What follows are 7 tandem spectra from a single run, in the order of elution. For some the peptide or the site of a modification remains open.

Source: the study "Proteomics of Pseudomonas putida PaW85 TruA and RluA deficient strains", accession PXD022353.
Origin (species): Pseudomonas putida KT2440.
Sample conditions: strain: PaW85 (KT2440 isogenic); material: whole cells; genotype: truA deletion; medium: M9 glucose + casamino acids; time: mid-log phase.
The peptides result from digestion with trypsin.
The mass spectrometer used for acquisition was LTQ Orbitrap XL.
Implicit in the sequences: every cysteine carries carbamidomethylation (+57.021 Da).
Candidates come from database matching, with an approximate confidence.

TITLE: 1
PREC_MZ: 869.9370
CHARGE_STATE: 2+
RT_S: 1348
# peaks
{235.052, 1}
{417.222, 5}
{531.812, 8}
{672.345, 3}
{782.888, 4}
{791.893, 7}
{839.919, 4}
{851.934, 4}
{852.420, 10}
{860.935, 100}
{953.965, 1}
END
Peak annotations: none
Best match: no confident match

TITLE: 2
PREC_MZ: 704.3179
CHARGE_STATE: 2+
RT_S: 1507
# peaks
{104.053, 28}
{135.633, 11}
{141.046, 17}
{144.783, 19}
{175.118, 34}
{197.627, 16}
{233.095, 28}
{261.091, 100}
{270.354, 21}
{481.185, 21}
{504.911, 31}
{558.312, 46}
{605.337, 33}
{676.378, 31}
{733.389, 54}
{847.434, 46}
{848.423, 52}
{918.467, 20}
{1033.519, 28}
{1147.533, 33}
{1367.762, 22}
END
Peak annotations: {"y_1": 175.118, "y_6": 605.337, "y_7": 676.378, "y_8": 733.389, "y_9": 847.434, "y_10": 918.467, "y_11": 1033.519, "y_12": 1147.533, "b_2": 261.091, "a_2": 233.095, "imm. M": 104.053}
Best match: MENDANGASASGKR
Assignment confidence: 90%
Could also be: MENDANGTGASGKR 5%
Another sequence also explains some of the peaks.

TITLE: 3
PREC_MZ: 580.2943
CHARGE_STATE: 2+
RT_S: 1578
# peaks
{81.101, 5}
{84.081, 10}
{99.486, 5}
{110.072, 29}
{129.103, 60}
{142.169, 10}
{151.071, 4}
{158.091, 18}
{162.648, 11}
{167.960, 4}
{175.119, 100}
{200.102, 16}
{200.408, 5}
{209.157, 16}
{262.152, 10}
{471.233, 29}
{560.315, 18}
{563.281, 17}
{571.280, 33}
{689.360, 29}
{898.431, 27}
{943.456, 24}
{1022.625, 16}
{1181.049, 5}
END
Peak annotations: {"y_1": 175.119, "y_2": 262.152, "y_6": 560.315, "y_7": 689.360, "b_2": 200.102, "b_4": 471.233, "b_9": 898.431, "y_1-NH3": 158.091, "y_9-NH3": 943.456, "p-H2O²⁺": 571.280}
Best match: AQRDEGAVASR
Assignment confidence: 90%
Could also be: n/a

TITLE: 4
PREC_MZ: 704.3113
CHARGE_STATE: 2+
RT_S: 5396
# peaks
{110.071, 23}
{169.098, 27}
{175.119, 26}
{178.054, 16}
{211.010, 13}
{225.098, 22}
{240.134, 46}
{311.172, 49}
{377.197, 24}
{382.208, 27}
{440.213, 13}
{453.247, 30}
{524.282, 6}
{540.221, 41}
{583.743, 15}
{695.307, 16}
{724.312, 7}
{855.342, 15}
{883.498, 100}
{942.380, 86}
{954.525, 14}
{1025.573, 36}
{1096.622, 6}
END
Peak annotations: {"y_1": 175.119, "y_3": 377.197, "y_6": 724.312, "y_7": 855.342, "y_8": 942.380, "y_9²⁺": 540.221, "y_10²⁺": 583.743, "b_4-H2O": 311.172, "p-H2O²⁺": 695.307, "internal SH": 225.098, "imm. H": 110.071}
Best match: AGLSHSMTMDMAR
Assignment confidence: 98%
Could also be: n/a

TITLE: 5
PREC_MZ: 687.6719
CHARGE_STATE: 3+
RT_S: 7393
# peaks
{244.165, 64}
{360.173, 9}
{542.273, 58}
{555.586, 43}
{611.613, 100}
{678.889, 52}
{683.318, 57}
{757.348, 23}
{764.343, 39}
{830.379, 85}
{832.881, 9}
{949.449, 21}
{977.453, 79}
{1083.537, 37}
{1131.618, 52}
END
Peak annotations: none
Best match: unassigned

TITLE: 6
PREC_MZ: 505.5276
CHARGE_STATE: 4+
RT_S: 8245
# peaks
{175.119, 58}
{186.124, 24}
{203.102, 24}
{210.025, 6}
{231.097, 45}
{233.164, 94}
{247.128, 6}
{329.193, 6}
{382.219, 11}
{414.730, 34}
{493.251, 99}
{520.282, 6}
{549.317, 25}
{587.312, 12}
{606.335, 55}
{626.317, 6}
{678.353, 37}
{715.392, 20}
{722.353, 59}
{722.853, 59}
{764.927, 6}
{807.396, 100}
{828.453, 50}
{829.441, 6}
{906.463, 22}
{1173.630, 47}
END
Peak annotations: {"y_1": 175.119, "y_7": 828.453, "y_7²⁺": 414.730, "y_10": 1173.630, "y_10²⁺": 587.312, "y_13²⁺": 715.392, "y_14²⁺": 764.927, "y_15²⁺": 829.441, "a_2": 233.164}
Best match: LFTEVAGKPTFPEDALKR
Assignment confidence: 90%
Could also be: n/a

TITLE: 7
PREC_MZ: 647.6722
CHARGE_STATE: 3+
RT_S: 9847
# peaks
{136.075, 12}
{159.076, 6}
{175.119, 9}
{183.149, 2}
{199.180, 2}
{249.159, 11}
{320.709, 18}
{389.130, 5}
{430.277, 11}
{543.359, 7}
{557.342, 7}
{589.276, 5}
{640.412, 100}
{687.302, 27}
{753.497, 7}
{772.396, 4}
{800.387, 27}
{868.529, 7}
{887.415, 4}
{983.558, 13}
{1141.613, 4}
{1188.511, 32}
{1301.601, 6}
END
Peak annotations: {"y_1": 175.119, "y_4": 430.277, "y_5": 543.359, "y_6": 640.412, "y_6²⁺": 320.709, "y_7": 753.497, "y_8": 868.529, "y_9": 983.558, "y_11": 1141.613, "b_7": 687.302, "b_8": 800.387, "b_9": 887.415, "b_12": 1188.511, "b_13": 1301.601, "a_8": 772.396, "internal SA": 159.076, "internal SADD": 389.130}
Best match: VRDDGSGISADDLPLALAR
Assignment confidence: 75%
Could also be: VRDDGSGIASDDLPLALAR 20%
Another sequence also explains some of the peaks.